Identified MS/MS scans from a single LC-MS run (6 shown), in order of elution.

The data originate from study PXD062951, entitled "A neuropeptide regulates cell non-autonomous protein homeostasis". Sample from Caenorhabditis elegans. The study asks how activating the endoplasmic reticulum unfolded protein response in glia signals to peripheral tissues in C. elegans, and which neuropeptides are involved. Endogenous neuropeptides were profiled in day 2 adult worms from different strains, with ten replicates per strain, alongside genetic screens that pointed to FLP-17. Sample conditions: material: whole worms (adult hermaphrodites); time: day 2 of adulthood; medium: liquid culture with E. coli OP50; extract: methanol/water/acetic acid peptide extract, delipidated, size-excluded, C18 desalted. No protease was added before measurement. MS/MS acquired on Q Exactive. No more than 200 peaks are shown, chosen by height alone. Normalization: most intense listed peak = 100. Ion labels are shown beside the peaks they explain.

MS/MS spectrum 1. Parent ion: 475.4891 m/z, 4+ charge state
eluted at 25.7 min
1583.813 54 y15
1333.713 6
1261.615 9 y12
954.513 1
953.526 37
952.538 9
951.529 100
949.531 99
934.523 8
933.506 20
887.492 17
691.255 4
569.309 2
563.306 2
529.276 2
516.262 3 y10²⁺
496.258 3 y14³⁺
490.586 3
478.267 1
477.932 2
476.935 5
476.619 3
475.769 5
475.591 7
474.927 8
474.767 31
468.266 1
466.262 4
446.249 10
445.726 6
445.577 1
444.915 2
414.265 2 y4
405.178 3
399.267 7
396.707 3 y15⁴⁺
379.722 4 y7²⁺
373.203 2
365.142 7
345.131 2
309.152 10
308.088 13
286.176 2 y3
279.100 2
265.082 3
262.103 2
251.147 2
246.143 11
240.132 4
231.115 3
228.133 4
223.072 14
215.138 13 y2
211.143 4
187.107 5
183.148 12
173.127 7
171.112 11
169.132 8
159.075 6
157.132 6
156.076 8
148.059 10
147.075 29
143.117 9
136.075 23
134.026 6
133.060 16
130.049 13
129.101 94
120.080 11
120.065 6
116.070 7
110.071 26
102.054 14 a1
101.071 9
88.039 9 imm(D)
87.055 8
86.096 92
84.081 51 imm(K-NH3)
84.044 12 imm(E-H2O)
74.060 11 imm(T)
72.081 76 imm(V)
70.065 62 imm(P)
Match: EADPPKTESADSEKKAPV
Reliability: strong, 90%
Other possibilities: n/a

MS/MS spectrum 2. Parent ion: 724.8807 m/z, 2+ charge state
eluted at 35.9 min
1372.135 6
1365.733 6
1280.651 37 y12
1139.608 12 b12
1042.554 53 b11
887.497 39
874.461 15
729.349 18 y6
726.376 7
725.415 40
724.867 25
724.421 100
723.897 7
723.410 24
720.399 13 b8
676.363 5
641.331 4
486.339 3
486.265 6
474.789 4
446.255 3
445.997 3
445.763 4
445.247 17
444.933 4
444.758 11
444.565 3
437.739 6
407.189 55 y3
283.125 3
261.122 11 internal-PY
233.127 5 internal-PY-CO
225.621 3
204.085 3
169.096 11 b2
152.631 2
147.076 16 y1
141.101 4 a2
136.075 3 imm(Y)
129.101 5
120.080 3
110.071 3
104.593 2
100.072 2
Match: PAPTGPKAPPQPYQ
Reliability: strong, 90%
Other possibilities: n/a

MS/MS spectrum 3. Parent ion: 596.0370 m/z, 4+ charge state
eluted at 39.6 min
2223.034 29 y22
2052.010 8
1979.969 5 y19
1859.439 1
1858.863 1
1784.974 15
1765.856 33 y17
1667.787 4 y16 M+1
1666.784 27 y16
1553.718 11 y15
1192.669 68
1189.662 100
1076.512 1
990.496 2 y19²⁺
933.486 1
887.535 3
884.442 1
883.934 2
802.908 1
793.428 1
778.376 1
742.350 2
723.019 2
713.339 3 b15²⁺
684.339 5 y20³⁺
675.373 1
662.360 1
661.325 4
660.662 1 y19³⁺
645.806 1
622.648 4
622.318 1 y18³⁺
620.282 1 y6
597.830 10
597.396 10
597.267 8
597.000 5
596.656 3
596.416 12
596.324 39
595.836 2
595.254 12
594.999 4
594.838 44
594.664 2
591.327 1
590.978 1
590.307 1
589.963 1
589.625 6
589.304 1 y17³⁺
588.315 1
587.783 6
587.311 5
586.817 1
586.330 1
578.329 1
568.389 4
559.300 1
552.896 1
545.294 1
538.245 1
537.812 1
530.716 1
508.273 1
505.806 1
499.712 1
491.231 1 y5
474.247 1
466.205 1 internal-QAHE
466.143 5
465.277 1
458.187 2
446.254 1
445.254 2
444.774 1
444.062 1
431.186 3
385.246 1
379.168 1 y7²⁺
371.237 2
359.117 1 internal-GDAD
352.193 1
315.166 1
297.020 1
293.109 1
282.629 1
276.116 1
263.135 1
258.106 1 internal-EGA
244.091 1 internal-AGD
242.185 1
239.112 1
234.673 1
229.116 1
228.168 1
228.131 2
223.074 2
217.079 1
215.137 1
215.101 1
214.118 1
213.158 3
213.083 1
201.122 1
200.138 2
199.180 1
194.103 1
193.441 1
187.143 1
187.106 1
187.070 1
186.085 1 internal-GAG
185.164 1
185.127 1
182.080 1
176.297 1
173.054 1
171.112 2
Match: SAGDADVVIEARSGPQAHEGAGMR
Reliability: strong, 90%
Other possibilities: n/a

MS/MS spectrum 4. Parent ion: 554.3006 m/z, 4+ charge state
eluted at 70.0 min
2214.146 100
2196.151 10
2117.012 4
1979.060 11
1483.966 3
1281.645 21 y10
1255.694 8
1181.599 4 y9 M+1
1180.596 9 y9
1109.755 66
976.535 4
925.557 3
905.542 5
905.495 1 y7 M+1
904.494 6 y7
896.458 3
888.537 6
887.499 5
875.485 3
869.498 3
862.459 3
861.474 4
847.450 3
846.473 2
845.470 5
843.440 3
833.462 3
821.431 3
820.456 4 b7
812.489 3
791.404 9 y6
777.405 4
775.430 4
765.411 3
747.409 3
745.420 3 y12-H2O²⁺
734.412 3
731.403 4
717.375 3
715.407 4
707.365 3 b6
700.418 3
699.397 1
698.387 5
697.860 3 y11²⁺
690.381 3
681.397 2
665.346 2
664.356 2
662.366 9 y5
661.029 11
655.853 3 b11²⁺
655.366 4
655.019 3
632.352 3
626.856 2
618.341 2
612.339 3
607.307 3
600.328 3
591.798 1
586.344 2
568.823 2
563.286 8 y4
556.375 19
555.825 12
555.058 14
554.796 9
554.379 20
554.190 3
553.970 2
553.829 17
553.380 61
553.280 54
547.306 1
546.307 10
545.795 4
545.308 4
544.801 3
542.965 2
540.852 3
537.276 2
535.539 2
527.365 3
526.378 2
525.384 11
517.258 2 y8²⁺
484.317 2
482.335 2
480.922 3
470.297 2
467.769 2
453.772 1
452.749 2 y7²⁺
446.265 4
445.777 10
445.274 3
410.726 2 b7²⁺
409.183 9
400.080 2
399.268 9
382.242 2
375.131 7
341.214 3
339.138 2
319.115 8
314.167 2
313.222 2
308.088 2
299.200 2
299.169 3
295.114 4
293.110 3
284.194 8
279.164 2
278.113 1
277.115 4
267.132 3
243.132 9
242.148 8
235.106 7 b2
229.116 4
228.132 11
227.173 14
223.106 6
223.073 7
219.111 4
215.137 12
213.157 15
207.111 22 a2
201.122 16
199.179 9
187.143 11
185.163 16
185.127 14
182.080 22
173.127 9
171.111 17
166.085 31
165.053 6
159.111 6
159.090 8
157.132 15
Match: SFEKSKILTFEIEVERKM
Reliability: strong, 90%
Other possibilities: n/a

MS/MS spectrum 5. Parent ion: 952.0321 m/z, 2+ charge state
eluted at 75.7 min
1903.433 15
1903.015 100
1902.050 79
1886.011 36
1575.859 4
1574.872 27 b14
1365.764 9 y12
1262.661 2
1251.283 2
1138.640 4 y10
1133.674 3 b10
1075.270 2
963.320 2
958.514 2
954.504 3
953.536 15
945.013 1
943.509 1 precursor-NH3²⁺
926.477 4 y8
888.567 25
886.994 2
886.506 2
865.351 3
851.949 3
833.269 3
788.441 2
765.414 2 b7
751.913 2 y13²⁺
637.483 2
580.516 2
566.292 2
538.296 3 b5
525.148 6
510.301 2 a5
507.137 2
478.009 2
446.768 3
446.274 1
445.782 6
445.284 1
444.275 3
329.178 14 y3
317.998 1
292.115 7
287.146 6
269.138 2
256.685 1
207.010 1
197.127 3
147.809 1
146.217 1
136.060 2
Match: SLSLHNILVRPMNVPVN
Reliability: strong, 90%
Other possibilities: n/a

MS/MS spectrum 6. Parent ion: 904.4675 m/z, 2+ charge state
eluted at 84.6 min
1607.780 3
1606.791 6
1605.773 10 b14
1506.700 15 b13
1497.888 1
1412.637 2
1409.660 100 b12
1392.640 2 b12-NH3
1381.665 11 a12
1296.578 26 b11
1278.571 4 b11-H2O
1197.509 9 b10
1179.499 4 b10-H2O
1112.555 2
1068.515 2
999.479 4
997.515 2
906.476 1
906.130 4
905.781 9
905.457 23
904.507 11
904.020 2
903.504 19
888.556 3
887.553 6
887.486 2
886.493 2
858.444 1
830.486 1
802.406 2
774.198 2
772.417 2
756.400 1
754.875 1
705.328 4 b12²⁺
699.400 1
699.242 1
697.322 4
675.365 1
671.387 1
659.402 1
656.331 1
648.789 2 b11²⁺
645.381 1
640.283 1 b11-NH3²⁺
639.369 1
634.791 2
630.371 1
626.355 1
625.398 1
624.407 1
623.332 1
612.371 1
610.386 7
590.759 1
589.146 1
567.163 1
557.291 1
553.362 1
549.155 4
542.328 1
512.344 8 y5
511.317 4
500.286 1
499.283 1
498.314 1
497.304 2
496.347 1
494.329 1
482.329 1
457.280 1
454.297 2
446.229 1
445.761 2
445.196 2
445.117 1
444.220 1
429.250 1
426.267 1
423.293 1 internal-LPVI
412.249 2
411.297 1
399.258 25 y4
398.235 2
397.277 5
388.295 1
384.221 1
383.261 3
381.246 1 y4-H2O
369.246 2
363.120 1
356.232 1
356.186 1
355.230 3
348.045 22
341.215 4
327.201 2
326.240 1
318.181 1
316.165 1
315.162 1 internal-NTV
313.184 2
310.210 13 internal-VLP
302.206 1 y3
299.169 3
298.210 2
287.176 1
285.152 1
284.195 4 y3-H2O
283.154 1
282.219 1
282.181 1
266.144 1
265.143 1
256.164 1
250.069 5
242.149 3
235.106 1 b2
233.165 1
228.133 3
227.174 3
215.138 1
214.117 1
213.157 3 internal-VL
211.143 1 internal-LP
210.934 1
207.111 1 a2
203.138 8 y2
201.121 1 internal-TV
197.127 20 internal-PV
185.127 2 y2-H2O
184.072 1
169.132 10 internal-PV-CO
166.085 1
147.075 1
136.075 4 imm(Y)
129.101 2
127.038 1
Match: AYDDDFVRNTVLPVIA
Reliability: strong, 90%
Other possibilities: n/a